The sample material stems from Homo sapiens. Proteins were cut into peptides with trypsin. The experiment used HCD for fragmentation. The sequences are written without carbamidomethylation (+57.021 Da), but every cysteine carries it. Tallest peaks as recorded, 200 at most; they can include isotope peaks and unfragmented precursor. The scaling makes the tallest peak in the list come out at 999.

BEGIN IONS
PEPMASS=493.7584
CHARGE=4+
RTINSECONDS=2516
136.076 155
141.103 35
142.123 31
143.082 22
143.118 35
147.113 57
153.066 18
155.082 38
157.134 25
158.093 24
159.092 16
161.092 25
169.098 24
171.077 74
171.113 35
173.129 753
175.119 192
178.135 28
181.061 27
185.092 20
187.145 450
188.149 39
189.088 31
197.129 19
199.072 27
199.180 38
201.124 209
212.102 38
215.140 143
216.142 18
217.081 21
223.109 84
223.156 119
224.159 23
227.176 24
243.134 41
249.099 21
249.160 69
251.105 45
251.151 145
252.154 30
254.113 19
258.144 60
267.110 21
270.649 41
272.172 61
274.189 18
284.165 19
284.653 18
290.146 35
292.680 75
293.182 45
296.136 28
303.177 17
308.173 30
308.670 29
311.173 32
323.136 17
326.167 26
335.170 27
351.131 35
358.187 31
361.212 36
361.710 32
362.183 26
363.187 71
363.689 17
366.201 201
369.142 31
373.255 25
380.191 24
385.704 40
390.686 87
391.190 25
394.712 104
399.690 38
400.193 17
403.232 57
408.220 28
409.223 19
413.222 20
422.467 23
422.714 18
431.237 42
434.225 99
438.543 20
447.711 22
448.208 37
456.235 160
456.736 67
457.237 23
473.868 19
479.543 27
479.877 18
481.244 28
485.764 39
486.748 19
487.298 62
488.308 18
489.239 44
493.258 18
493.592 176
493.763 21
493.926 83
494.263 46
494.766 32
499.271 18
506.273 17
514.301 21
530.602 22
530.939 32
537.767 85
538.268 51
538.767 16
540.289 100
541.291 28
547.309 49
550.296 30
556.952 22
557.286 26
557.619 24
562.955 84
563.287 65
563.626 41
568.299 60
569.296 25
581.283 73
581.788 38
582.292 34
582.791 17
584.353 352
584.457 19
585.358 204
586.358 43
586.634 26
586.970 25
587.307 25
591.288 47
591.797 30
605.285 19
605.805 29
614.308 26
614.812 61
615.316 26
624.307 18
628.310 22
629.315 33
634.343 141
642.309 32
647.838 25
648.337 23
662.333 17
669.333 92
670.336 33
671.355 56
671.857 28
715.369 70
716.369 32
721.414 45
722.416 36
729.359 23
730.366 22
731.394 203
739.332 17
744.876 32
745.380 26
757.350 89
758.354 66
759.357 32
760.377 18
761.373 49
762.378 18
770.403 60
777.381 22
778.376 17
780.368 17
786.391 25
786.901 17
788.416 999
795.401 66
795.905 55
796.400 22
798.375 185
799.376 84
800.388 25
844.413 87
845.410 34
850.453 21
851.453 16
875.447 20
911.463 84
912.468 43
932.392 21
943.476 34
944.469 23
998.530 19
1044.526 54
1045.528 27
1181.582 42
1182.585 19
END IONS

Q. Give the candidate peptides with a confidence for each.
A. TIAPTGHLHTVEFHQQR
ID confidence: 99%

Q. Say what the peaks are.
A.
- a2, 187.145
- y1, 175.119
- b2, 215.140
- y6, 844.413
- y14^3+, 562.955
- y5, 715.369
- y13^2+, 795.401
- y14^3+ M+1, 563.287
- y4, 568.299
- y13^2+ M+1, 795.905
- y8, 1044.526
- y3, 431.237
- y9, 1181.582
- y14^3+ M+2, 563.626
- a2 M+1, 188.149
- y7, 943.476
- y6 M+1, 845.410
- y12^2+, 744.876
- y5 M+1, 716.369
- y13^3+ M+1, 530.939
- y5^2+, 358.187
- y8 M+1, 1045.528
- y15^3+, 586.634
- b15^3+, 557.286
- y12^2+ M+1, 745.380
- y15^3+ M+2, 587.307
- y13-18^2+, 786.391
- y15^3+ M+1, 586.970
- y10^2+, 647.838
- b15^3+ M+1, 557.619
- y1-17, 158.093
- y14^4+, 422.467
- y10^2+ M+1, 648.337
- y13^3+, 530.602
- y13^2+ M+2, 796.400
- precursor^4+, 493.763
- b2-18, 197.129
- y9 M+1, 1182.585
- y4^2+, 284.653
- y14^4+ M+1, 422.714
- b2 M+1, 216.142
- b10-18^2+, 506.273
- y2, 303.177
Likely co-fragmented peptide: HLETFEHPNVVR, charge 3, m/z 493.26; its peaks: b2 251.151, y2 274.189, y3 373.255, b3 380.191, b4 481.244, y4 487.298, y5 584.353, b5 628.310, y6 721.414, b6 757.350, y7 850.453